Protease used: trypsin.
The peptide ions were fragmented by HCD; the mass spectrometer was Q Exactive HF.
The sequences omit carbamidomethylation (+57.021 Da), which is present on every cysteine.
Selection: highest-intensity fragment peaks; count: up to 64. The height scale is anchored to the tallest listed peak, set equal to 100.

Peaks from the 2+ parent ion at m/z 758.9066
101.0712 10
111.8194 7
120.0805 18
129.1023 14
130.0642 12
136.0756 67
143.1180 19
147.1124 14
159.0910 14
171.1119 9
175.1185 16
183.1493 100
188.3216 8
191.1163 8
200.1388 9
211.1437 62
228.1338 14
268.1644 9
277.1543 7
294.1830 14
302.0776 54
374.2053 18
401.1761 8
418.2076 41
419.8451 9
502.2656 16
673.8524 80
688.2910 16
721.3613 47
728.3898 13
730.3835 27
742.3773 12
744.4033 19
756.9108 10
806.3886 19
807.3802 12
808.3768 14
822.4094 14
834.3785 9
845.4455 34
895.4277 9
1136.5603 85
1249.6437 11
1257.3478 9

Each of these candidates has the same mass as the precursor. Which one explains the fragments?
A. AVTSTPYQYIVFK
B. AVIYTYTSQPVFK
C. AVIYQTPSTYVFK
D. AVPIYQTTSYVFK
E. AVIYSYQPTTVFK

D, sequence AVPIYQTTSYVFK.

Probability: 0.99
Fragment annotation: 101.0712 Q immonium | 120.0805 F immonium | 129.1023 y1-H2O | 136.0756 Y immonium | 143.1180 a2 | 147.1124 y1 | 171.1119 b2 | 268.1644 b3 | 277.1543 y2-NH3 | 294.1830 y2 | 374.2053 int(PIY) | 502.2656 int(PIYQ) | 673.8524 y11(2+) | 744.4033 y6 | 845.4455 y7 | 1136.5603 y9 | 1249.6437 y10